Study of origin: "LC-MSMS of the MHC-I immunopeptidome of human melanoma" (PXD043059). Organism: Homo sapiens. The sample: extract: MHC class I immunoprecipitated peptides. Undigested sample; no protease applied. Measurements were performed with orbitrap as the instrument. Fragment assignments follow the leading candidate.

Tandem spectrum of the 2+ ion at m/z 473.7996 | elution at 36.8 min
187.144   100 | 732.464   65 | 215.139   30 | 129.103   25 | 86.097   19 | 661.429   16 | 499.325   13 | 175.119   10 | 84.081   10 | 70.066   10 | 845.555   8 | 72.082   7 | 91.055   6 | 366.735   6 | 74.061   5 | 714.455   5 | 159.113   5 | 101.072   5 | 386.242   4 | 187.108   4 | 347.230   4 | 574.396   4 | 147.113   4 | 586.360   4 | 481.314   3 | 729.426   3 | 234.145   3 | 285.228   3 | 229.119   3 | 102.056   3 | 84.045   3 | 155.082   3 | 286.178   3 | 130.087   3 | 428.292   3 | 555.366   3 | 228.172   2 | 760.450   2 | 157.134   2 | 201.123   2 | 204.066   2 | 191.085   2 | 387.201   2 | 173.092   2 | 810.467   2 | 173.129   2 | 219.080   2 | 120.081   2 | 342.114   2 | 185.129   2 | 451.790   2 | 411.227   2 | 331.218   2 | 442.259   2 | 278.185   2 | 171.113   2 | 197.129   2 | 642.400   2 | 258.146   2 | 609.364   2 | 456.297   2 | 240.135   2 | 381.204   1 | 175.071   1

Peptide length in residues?
It contains 9 residues.

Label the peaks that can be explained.
147.113 → y1 +K
234.145 → y2 +S
347.230 → y3 +I
574.396 → y5 +VK
661.429 → y6 +S
331.218 → y6++
732.464 → y7 +A
366.735 → y7++
845.555 → y8 +L
215.139 → b2 +TL
286.178 → b3 +A
129.103 → y1-H2O
130.087 → y1-NH3
714.455 → y7-H2O
197.129 → b2-H2O
74.061 → a1
187.144 → a2
157.134 → internal LA-CO
159.113 → internal SV-CO
173.129 → internal IS-CO
185.129 → internal LA
187.108 → internal SV
201.123 → internal IS
228.172 → internal VK
240.135 → internal ASV-H2O
258.146 → internal ASV
386.242 → internal ASVK
428.292 → internal SVKI
72.082 → imm V
84.081 → imm K-NH3
86.097 → imm L/I

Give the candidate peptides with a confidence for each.
TLASVKISK (99%)

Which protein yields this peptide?
Coatomer subunit alpha (COPA, P53621), residues 482 to 490.

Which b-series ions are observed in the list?
b2 and b3.

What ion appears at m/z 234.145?
The peak at m/z 234.145 is the ion y2, which here means the last 2 residues (SK), charge 1+.